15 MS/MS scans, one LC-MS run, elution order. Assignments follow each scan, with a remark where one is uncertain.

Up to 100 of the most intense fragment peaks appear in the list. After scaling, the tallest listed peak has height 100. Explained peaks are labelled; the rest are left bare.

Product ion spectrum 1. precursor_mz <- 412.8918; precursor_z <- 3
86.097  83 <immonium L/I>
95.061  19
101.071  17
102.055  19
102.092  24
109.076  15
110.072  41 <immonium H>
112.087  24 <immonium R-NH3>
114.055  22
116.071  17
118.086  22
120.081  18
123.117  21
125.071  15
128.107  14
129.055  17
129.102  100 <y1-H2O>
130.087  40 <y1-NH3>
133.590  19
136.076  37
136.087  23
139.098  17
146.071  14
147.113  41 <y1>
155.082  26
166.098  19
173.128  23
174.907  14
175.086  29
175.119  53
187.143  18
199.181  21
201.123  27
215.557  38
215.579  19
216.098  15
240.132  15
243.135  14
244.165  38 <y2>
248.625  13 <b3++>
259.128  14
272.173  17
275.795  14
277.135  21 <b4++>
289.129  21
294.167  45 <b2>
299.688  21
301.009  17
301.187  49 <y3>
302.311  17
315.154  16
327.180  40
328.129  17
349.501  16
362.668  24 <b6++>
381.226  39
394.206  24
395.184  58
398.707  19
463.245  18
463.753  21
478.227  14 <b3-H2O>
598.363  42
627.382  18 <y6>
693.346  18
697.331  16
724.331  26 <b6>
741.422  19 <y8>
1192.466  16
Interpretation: RHW(+15.99)GGNVLGPK
ID confidence: 0.75
Alternatives: none of these, 0.25

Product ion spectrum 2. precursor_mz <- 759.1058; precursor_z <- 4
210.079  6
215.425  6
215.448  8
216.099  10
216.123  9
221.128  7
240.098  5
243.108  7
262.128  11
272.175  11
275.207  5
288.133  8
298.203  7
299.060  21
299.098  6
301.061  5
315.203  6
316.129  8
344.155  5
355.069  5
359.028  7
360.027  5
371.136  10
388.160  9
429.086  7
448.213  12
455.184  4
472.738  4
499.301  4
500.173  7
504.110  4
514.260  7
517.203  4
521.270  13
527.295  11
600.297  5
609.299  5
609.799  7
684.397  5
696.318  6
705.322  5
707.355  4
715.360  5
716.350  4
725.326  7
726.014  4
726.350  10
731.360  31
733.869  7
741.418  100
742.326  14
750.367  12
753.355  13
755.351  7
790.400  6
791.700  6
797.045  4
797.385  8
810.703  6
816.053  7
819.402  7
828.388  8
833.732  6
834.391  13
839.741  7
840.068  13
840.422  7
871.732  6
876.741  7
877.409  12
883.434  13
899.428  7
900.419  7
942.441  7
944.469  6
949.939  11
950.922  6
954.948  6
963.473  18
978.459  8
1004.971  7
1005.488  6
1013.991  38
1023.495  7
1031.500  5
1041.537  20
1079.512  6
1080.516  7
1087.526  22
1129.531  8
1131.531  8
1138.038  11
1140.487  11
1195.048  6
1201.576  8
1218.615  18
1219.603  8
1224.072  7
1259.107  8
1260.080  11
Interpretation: no reliable match

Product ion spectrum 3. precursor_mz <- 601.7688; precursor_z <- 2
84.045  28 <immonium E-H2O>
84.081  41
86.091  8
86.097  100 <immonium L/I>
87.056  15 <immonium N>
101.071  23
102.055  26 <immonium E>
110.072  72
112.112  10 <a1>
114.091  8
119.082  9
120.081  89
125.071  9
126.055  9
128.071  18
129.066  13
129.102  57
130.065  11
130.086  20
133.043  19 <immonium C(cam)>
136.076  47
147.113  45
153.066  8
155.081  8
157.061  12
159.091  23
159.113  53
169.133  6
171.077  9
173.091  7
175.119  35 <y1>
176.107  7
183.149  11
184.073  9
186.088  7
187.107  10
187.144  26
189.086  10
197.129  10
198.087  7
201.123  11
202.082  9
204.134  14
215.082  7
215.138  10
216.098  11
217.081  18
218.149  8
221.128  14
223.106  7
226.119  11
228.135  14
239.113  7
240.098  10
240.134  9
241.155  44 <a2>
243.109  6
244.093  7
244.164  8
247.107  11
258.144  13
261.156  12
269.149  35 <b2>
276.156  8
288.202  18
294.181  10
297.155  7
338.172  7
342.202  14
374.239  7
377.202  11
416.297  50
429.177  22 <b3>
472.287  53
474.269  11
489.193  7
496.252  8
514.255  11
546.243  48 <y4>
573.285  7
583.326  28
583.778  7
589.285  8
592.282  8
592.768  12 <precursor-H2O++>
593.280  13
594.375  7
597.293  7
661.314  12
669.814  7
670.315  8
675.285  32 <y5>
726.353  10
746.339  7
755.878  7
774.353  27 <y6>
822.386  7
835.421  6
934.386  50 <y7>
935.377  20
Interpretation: (+26.02)-LEC(+57.02)VEPNC(+57.02)R
ID confidence: 0.80
Alternatives: none of these, 0.20

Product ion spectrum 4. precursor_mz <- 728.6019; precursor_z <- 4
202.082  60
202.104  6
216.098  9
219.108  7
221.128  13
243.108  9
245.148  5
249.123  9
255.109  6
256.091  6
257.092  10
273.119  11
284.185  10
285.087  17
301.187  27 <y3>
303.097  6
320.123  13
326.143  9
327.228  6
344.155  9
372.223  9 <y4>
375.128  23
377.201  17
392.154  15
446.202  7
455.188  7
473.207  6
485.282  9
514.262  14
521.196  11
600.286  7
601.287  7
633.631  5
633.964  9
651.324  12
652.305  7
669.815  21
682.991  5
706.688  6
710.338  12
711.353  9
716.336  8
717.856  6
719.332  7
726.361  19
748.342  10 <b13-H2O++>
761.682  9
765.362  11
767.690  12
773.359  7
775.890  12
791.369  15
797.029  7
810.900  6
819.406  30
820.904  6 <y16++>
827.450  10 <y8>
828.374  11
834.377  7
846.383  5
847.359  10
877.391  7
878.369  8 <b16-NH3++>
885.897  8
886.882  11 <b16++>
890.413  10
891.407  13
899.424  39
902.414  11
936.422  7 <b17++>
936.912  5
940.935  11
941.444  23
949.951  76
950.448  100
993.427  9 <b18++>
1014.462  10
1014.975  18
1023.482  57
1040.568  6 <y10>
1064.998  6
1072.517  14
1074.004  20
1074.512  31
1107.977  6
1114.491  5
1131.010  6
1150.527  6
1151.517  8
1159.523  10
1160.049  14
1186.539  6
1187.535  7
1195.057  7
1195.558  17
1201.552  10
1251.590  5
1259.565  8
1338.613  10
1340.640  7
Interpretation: NHKEEM(+15.99)SQLTGQNSGDVNVEINVAPGK
ID confidence: 0.35
Alternatives: none of these, 0.65

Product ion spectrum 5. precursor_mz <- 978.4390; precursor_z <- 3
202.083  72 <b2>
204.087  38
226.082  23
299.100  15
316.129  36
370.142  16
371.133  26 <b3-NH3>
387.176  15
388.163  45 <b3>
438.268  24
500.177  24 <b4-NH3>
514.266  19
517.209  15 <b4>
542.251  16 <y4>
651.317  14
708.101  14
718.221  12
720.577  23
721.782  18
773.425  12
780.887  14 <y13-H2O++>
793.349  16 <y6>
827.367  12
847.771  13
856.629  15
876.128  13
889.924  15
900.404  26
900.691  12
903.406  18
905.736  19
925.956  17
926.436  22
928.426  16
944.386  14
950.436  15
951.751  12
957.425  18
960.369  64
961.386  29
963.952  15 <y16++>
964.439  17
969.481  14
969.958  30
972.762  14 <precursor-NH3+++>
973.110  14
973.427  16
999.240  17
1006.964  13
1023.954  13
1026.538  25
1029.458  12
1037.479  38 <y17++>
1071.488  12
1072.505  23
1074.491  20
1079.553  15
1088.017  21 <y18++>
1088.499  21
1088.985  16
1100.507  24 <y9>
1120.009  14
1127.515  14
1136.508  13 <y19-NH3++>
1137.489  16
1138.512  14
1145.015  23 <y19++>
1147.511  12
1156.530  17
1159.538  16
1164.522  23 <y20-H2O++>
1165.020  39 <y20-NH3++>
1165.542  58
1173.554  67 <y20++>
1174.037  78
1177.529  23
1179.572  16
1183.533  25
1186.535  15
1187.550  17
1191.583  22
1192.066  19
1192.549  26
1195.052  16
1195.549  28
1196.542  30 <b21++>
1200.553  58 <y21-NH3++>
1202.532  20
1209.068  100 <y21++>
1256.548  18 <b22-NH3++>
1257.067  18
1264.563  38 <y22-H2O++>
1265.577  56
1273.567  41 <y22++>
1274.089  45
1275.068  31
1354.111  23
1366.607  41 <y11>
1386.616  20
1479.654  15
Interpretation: SNWEAGNTFTC(+57.02)SVLHEGLHNHHTEK(+27.99)
ID confidence: 0.65
Alternatives: SNWEAGNTFTC(+57.02)SVLHEGLHNHHT(+27.99)EK, 0.15; none of these, 0.20
Positional isomers that this scan does not fully resolve.

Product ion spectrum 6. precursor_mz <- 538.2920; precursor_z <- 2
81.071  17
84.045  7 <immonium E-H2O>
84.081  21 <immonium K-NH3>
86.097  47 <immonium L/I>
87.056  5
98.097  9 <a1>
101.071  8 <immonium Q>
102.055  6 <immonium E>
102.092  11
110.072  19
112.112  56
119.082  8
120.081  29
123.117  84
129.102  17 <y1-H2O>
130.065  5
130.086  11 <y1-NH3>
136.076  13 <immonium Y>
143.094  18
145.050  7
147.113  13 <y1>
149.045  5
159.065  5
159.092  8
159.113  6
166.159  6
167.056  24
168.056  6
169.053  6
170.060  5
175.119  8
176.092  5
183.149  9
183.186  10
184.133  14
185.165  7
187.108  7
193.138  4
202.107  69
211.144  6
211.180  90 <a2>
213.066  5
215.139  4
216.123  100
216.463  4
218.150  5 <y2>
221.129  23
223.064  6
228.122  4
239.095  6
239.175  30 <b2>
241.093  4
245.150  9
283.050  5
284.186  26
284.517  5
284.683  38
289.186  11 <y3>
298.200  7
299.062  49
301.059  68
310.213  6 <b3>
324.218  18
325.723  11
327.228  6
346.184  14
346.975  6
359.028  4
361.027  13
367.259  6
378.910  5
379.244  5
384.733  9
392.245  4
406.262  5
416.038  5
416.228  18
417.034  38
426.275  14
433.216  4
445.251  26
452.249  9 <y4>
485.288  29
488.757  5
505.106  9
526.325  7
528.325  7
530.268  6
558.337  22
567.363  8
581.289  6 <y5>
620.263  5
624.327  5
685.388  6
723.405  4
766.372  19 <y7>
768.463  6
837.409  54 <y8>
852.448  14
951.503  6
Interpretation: (+26.02)-VLAGQEYAAK
ID confidence: 0.60
Alternatives: none of these, 0.40

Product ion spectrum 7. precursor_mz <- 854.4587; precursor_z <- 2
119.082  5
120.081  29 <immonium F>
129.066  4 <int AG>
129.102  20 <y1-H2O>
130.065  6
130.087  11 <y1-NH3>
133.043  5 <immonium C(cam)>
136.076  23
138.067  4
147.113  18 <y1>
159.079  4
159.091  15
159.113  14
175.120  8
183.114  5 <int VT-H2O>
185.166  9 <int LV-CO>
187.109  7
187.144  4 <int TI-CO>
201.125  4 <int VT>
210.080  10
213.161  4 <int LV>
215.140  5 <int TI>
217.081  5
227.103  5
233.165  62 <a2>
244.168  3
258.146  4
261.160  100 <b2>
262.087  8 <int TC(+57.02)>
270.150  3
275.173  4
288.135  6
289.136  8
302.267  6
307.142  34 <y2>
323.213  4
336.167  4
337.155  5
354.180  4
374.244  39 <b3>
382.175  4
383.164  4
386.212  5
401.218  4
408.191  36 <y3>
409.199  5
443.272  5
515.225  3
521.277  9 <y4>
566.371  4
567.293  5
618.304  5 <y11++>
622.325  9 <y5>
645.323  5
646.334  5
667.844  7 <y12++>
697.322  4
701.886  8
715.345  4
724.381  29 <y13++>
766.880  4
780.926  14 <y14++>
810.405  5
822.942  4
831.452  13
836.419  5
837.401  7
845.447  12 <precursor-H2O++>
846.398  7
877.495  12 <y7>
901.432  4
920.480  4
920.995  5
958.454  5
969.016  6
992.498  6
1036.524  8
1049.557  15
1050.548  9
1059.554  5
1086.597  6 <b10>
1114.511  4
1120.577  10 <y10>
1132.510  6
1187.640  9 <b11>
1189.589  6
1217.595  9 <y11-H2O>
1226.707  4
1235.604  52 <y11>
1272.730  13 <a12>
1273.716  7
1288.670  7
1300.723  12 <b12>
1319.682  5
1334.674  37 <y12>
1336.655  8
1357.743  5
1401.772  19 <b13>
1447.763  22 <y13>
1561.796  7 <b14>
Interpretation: FLLVS(+27.99)AGDRVTITC(+57.02)K
ID confidence: 0.90
Alternatives: -
Order not fixed by the main ion series: A6-D8, R9-V10

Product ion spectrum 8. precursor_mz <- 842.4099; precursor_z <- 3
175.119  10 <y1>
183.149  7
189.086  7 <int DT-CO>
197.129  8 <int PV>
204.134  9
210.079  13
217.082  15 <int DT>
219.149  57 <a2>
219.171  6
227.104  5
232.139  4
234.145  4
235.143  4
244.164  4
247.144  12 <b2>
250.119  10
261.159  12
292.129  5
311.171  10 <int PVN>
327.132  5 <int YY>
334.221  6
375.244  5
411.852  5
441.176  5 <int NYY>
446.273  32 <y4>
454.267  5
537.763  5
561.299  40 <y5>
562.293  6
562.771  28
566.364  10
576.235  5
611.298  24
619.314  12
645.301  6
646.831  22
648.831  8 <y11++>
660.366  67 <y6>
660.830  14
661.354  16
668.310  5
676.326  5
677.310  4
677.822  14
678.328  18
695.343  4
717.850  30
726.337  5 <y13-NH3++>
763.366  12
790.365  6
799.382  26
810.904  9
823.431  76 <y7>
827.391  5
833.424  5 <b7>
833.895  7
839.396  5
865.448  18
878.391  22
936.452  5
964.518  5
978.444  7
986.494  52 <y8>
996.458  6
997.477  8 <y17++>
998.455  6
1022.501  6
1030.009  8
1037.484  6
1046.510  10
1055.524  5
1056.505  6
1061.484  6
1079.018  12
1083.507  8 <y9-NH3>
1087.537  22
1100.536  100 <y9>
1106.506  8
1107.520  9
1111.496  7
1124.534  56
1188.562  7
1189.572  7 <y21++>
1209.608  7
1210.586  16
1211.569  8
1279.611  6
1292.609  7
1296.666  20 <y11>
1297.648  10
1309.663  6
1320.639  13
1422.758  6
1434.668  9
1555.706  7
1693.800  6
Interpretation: FVDGLM(+57.02)IHSGDPVNYYVDTAVR
ID confidence: 0.30
Alternatives: FVDGLMIHSGD(+57.02)PVNYYVDTAVR, 0.25; FVDGLMIH(+57.02)SGDPVNYYVDTAVR, 0.10; none of these, 0.35
Positional isomers that this scan does not fully resolve.

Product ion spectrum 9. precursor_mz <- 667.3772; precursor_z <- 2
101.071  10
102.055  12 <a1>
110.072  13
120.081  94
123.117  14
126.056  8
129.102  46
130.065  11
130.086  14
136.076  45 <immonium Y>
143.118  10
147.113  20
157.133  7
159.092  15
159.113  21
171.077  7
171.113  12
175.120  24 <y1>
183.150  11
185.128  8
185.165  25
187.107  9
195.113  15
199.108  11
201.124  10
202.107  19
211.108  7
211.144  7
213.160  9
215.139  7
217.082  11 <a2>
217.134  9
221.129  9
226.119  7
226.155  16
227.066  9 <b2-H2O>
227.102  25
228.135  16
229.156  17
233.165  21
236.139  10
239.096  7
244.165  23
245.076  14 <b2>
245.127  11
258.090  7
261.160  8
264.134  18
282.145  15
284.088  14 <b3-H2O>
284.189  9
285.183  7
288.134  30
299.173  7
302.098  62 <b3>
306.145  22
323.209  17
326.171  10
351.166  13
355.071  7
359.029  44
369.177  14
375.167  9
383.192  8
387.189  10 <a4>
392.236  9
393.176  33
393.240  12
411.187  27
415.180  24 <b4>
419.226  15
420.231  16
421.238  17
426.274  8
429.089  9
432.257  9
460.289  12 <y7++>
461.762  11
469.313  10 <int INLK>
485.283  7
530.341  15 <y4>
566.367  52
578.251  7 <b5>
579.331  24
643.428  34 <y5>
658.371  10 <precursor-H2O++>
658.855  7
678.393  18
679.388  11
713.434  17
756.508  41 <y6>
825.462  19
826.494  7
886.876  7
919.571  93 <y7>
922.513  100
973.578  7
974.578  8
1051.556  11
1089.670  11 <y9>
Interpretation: (+42.01)-SDGIYIINLKR
ID confidence: 0.80
Alternatives: none of these, 0.20

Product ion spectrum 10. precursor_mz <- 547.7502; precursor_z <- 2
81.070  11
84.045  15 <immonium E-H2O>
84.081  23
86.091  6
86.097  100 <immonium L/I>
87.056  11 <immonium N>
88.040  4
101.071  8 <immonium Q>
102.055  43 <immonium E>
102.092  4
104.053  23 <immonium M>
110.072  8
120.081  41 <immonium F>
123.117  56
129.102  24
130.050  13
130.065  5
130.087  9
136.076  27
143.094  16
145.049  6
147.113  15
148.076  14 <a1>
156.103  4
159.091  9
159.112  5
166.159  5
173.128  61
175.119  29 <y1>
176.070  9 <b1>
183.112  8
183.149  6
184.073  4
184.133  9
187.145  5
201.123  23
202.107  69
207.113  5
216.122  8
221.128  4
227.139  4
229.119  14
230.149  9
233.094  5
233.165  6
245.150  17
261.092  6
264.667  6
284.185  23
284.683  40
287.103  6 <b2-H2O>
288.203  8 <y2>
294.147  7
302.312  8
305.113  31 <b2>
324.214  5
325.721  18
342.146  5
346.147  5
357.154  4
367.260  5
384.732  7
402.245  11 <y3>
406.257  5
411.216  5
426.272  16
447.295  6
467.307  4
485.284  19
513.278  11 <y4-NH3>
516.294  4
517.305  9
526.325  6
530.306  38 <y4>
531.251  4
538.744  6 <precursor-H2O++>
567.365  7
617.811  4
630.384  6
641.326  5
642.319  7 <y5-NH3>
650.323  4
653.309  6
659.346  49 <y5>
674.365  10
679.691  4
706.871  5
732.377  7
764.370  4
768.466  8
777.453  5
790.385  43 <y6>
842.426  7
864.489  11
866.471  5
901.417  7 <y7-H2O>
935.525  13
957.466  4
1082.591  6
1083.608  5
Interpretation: (+27.99)-FEMEQNLR
ID confidence: 0.85
Alternatives: none of these, 0.15
Order not fixed by the main ion series: none

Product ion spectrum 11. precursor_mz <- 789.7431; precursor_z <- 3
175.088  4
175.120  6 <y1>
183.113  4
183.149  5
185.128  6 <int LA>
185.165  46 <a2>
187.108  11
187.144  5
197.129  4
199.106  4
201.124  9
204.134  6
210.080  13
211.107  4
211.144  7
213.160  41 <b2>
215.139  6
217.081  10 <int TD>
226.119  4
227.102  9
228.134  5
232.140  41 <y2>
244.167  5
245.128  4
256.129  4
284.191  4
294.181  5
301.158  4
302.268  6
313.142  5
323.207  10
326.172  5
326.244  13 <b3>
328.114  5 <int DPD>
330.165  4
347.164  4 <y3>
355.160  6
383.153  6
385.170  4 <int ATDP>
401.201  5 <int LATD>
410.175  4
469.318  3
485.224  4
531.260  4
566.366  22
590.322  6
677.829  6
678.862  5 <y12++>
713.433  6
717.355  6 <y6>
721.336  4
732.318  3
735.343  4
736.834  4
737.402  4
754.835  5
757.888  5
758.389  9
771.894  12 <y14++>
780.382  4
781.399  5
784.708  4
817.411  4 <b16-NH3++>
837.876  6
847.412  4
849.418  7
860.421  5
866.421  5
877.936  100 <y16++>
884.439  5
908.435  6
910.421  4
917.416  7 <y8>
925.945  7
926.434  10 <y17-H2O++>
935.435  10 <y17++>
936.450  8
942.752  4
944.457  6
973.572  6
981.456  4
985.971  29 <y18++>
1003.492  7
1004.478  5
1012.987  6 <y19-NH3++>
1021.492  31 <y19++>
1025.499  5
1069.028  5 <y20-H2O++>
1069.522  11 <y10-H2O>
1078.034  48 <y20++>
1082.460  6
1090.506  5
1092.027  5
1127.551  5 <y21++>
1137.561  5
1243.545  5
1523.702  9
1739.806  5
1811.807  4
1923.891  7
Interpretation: IVLATDPDADRLAVAELQEN(+0.98)GR
ID confidence: 0.99
Alternatives: -
Order not fixed by the main ion series: P7-D8, A9-D10, R11-V14, A15-E16, L17-E19

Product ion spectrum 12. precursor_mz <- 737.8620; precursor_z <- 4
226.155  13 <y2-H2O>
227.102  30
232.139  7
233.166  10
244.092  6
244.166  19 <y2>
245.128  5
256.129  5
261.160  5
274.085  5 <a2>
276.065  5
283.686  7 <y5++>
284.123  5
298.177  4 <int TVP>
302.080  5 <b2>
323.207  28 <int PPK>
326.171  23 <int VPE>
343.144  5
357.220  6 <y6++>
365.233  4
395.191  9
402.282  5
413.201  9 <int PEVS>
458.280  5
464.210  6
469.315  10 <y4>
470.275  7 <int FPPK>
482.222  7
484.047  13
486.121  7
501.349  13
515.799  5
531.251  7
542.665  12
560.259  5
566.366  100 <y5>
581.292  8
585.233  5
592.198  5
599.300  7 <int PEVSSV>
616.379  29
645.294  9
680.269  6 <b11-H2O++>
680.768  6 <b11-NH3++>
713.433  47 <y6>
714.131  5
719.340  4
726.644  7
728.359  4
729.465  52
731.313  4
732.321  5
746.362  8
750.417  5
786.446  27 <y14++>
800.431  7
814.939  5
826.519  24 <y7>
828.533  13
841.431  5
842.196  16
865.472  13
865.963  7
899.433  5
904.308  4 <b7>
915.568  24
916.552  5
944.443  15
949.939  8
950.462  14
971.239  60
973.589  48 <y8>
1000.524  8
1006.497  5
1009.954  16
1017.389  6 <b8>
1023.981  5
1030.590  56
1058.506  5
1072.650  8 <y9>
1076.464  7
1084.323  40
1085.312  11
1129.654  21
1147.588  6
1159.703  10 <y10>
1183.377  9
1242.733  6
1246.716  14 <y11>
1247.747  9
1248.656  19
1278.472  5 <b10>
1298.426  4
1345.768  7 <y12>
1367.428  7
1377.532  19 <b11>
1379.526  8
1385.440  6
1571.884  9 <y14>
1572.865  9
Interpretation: (+26.02)-DC(+57.02)GC(+57.02)KPC(+57.02)IC(+57.02)TVPEVSSVFIFPPKPK
ID confidence: 0.75
Alternatives: none of these, 0.25

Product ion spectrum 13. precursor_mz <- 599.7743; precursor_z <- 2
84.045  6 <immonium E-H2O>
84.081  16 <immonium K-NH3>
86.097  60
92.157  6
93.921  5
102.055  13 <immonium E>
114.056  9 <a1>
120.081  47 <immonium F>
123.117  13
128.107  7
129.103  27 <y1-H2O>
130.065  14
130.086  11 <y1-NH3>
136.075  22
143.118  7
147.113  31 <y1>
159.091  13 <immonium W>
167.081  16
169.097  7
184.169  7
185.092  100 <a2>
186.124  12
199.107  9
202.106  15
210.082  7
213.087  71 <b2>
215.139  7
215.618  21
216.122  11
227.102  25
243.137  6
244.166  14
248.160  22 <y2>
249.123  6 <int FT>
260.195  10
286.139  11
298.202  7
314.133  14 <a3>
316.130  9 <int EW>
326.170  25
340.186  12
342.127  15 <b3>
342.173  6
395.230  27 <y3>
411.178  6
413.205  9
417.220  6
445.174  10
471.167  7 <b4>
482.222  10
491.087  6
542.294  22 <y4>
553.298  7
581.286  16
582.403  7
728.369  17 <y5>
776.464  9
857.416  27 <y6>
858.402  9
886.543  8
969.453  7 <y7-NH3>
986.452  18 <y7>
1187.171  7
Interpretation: (+26.02)-DAEEWFFTK
ID confidence: 0.85
Alternatives: none of these, 0.15
Order not fixed by the main ion series: D1-A2

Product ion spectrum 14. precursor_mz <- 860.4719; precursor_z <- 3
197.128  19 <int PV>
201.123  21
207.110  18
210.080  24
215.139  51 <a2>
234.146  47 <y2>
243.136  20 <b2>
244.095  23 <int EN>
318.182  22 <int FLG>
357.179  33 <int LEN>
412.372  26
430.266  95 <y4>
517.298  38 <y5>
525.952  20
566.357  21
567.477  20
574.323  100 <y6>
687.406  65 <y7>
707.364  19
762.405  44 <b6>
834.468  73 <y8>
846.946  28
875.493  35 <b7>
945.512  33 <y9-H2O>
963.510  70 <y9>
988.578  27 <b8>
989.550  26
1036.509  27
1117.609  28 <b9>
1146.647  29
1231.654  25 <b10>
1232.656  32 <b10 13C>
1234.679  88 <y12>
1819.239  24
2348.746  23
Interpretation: ELYKEVLLENLGTLEFLGSPVSK via the M+1 peak
ID confidence: 0.98
Alternatives: -
Order not fixed by the main ion series: E1-L2, Y3-V6, G12-L14, P20-V21, S22-K23

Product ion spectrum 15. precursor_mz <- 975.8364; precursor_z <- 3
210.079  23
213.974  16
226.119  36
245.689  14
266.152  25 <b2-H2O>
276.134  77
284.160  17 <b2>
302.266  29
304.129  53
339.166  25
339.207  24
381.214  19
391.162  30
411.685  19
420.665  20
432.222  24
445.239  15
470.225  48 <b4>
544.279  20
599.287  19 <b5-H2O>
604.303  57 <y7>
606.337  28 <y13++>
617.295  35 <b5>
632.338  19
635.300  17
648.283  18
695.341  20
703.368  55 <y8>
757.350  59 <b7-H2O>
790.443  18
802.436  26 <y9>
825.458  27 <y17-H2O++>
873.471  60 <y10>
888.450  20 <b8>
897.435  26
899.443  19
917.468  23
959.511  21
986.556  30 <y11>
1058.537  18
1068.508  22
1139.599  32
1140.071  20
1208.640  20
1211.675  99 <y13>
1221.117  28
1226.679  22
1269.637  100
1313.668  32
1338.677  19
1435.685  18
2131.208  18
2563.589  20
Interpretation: (+42.01)-LQDAFSAIGQNADLDLPQIAVVGGQSAGK
ID confidence: 0.40
Alternatives: none of these, 0.60

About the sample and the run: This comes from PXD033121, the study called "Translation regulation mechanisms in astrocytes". Biological source: Mus musculus. The proteins underwent trypsin digestion. The spectra come from Q Exactive HF, and fragmentation was by HCD.